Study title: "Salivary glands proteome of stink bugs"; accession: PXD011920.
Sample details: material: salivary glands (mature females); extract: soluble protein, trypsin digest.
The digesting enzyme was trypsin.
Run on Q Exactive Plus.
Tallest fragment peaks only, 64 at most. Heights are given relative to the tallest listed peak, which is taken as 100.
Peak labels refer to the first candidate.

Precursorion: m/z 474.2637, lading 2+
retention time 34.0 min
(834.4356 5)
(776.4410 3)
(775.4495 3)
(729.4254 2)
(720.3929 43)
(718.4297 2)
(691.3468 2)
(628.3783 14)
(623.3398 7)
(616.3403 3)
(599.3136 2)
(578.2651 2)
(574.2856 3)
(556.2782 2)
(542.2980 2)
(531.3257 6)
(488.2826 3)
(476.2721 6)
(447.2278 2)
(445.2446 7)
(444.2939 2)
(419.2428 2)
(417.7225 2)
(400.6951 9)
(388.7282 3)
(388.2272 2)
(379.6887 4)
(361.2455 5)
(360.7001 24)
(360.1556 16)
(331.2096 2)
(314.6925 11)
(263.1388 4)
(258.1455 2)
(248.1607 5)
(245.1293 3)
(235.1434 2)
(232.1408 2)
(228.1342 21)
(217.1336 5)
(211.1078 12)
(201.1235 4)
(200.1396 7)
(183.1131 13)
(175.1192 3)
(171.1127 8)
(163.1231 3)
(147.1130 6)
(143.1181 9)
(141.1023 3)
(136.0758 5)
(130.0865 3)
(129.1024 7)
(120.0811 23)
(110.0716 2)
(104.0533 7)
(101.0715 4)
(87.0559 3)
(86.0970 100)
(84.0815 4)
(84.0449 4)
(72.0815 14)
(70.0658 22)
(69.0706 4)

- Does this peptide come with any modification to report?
  No modifications to list.

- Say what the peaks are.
    70.0658 Imm-P
  84.0815 Imm-K-NH3
  86.0970 Imm-L/I
  87.0559 Imm-N
  120.0811 Imm-F
  129.1024 y1-H2O
  130.0865 y1-NH3
  147.1130 y1
  200.1396 a2
  211.1078 b2-NH3
  217.1336 int(PF-CO)
  228.1342 b2
  245.1293 int(PF)
  248.1607 y2
  360.1556 int(PFD)
  360.7001 y6++
  361.2455 y3
  417.7225 y7++
  476.2721 y4
  574.2856 int(PFDIT)
  623.3398 y5
  720.3929 y6
  834.4356 y7

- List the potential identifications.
  * INPFDITK (confidence 99%)

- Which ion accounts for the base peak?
  m/z 86.0970 corresponds to Imm-L/I, i.e. the immonium ion of leucine or isoleucine.

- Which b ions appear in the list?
  b2.